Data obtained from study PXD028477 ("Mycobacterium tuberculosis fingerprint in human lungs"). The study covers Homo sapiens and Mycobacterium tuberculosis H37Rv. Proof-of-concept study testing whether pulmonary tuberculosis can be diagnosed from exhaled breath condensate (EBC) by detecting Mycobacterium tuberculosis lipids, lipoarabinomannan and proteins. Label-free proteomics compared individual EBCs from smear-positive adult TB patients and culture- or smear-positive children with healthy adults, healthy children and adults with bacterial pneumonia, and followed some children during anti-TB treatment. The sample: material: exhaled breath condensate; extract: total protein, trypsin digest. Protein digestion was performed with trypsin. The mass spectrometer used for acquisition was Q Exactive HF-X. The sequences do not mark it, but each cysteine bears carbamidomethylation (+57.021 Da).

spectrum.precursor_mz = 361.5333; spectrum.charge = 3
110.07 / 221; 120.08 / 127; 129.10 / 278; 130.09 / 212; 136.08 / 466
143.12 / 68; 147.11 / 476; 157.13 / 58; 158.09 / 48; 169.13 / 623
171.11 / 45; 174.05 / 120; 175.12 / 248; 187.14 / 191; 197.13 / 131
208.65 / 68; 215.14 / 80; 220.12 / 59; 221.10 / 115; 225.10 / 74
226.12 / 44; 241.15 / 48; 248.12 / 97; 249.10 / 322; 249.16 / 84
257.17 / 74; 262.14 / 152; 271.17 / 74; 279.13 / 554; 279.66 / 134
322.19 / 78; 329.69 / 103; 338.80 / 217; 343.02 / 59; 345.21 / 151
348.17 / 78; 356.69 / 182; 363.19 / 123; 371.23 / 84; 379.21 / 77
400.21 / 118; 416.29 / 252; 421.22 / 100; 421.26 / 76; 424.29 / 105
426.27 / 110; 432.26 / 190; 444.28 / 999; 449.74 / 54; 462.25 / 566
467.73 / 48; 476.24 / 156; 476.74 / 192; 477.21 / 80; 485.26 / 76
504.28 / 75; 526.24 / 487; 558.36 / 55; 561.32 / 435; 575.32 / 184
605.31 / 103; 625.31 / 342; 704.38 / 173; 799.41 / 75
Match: IQHVELTDK
Probability: 99%
Modifications: none
Monoisotopic mass: 1081.5768 Da
Mass error: +1.2 ppm
Explained intensity: 20%
Cleavages seen: 7 of 8
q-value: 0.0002
From protein: ESX-1 secretion-associated protein EspH (espH, O69732)
Position in protein: 85-93
Organism: Mycobacterium tuberculosis
Neutral mass: 1081.578 Da
Residues the ladder does not order: E5-L6
Annotated peaks: {"y1": 147.11, "y2": 262.14, "y3": 363.19, "y5": 605.31, "y6": 704.38, "y7(2+)": 421.22, "y8(2+)": 485.26, "b3": 379.21, "y1-H2O": 129.10, "y1-NH3": 130.09, "y8-H2O(2+)": 476.24, "y8-NH3(2+)": 476.74, "immonium H": 110.07}